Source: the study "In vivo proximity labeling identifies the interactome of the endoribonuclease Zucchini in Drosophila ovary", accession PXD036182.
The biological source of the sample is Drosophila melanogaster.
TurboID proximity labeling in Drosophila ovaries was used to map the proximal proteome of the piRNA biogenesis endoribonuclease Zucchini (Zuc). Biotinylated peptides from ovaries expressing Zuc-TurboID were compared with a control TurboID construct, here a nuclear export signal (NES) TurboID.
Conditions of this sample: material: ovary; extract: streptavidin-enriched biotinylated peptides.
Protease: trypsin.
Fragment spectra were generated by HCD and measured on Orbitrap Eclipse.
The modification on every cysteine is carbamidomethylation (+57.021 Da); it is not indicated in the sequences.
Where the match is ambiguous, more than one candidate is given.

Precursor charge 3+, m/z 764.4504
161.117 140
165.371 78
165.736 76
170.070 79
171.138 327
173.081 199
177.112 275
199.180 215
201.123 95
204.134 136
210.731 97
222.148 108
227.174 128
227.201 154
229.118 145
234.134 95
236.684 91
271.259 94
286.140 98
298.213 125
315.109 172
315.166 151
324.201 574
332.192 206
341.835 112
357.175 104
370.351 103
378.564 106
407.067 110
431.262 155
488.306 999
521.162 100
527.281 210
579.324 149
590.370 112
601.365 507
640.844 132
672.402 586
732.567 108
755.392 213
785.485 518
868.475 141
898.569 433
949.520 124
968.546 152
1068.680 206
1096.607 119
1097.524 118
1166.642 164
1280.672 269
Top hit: IDGLQLDLVQQGILLALGVQGK
Assignment confidence: almost certain
Mods: none
Intensity explained: 47%
Bond coverage: 14 of 21
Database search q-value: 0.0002
Residues the ladder does not order: I1-D2, L4-Q5, L6-D7, V9-Q11, L17-G18, G21-K22
Identified fragments: int(IL-CO) 199.18; a2 201.12; y2 204.13; int(IL) 227.17; b2 229.12; b3 286.14; int(LLA) 298.21; y3-NH3 315.17; y3 332.19; int(QLD) 357.18; y4 431.26; b5 527.28; y6 601.37; y7 672.40; b7 755.39; y8 785.49; b8 868.48; y9 898.57; y11 1068.68; b12 1280.67